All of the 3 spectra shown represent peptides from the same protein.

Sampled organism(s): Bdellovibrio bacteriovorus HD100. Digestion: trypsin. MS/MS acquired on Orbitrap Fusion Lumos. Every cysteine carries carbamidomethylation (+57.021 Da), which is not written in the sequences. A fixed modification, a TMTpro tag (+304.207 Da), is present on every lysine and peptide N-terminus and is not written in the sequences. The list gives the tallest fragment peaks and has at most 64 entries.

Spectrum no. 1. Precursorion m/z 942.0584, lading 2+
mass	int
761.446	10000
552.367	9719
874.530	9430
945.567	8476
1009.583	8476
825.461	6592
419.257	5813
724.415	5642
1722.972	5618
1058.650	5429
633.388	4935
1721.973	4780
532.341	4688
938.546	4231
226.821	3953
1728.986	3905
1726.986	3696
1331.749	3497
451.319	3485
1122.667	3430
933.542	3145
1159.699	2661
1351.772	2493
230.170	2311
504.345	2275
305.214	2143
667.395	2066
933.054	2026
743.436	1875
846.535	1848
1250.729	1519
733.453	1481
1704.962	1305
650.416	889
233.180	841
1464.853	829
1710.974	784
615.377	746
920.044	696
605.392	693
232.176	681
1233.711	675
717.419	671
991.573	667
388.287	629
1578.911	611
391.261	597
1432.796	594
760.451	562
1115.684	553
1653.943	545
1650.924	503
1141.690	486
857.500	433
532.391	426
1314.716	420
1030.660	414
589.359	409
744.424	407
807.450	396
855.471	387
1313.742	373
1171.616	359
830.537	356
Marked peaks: 451.319 (y1 +K) | 552.367 (y2 +T) | 667.395 (y3 +D) | 724.415 (y4 +G) | 825.461 (y5 +T) | 938.546 (y6 +L) | 1009.583 (y7 +A) | 1122.667 (y8 +I) | 1250.729 (y9 +Q) | 1351.772 (y10 +T) | 1464.853 (y11 +L) | 419.257 (b1 +N) | 532.341 (b2 +L) | 633.388 (b3 +T) | 761.446 (b4 +Q) | 874.530 (b5 +I) | 945.567 (b6 +A) | 1058.650 (b7 +L) | 1159.699 (b8 +T) | 1331.749 (b10 +GD) | 1432.796 (b11 +T) | 807.450 (y5-H2O) | 991.573 (y7-H2O) | 615.377 (b3-H2O) | 743.436 (b4-H2O) | 744.424 (b4-NH3) | 857.500 (b5-NH3) | 1141.690 (b8-H2O) | 1313.742 (b10-H2O) | 1314.716 (b10-NH3) | 391.261 (a1) | 504.345 (a2) | 605.392 (a3) | 733.453 (a4) | 846.535 (a5) | 1030.660 (a7) | 933.054 (prec-H2O 2+) | 933.542 (prec-NH3 2+) | 305.214 (cleaved tag)
Possible sequences:
1) NLTQIALTGDTK, very strong

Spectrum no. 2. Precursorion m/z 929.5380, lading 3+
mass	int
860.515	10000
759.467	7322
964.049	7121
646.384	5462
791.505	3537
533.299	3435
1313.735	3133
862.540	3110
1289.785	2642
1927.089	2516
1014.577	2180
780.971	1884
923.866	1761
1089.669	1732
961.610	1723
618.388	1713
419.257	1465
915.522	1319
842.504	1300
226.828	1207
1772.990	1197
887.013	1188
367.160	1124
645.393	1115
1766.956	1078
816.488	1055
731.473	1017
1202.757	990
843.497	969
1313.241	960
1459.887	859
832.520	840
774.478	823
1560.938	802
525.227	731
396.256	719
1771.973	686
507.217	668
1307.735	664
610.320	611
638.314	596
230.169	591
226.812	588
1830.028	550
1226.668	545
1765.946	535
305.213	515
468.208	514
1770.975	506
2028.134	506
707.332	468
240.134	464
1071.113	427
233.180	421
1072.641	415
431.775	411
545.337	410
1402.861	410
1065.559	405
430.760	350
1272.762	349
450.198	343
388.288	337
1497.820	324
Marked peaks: 791.505 (y4) | 396.256 (y4 2+) | 862.540 (y5 +A) | 431.775 (y5 2+) | 961.610 (y6 +V) | 1089.669 (y7 +Q) | 545.337 (y7 2+) | 1202.757 (y8 +L) | 1289.785 (y9 +S) | 645.393 (y9 2+) | 1402.861 (y10 +I) | 1459.887 (y11 +G) | 1560.938 (y12 +T) | 780.971 (y12 2+) | 887.013 (y14 2+ +PD) | 1830.028 (y15 +G) | 915.522 (y15 2+) | 1927.089 (y16 +P) | 964.049 (y16 2+) | 2028.134 (y17 +T) | 1071.113 (y18 2+ +L) | 419.257 (b1 +N) | 533.299 (b2 +N) | 646.384 (b3 +L) | 759.467 (b4 +L) | 860.515 (b5 +T) | 1226.668 (b9) | 1497.820 (b12 +TGI) | 774.478 (y4-NH3) | 1072.641 (y7-NH3) | 1272.762 (y9-NH3) | 842.504 (b5-H2O) | 618.388 (a3) | 731.473 (a4) | 832.520 (a5) | 923.866 (prec-NH3 3+) | 367.160 (internal PGPD) | 468.208 (internal PGPDT) | 525.227 (internal PGPDTG) | 305.213 (cleaved tag)
Possible sequences:
1) NNLLTPGPDTGISLQVAPSKR, very strong

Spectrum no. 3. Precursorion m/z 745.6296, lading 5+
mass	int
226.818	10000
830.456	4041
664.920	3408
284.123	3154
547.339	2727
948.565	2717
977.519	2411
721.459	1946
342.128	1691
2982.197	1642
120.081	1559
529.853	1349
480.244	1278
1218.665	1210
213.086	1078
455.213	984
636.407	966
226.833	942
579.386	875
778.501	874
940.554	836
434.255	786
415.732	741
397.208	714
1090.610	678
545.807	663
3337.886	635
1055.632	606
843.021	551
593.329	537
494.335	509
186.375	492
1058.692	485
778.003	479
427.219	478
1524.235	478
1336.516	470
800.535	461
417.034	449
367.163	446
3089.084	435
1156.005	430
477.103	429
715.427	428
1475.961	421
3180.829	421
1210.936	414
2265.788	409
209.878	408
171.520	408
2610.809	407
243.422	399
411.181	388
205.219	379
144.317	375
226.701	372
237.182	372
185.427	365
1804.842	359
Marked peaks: 494.335 (y6 2+) | 1058.692 (y7 +A) | 529.853 (y7 2+) | 579.386 (y8 2+ +V) | 636.407 (y9 2+ +N) | 664.920 (y10 2+ +G) | 721.459 (y11 2+ +I) | 778.003 (y12 2+ +I) | 948.565 (y15 2+ +PDE) | 1055.632 (y17 2+ +TI) | 434.255 (b1 +E) | 547.339 (b2 +L) | 715.427 (b4 +PA) | 830.456 (b5 +D) | 977.519 (b6 +F) | 1090.610 (b7 +I) | 1218.665 (b8 +Q) | 800.535 (y4-NH3) | 213.086 (internal PD) | 284.123 (internal PAD) | 342.128 (internal PDE) | 397.208 (internal LPAD) | 427.219 (internal TIPD) | 455.213 (internal IPDE) | 120.081 (immonium F) | 778.501 (y12 2+ M+1)
Possible sequences:
1) ELPADFIQPDAITIPDEIIGNVAAVPIRK, very strong

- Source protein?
  Putative flp pilus assembly protein CpaB (CpaB, Q6MRH1).

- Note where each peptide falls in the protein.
  ELPADFIQPDAITIPDEIIGNVAAVPIRK (66-94), NNLLTPGPDTGISLQVAPSKR (101-121), NLTQIALTGDTK (193-204).

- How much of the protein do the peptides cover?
  62 of 301 residues, which is 21%.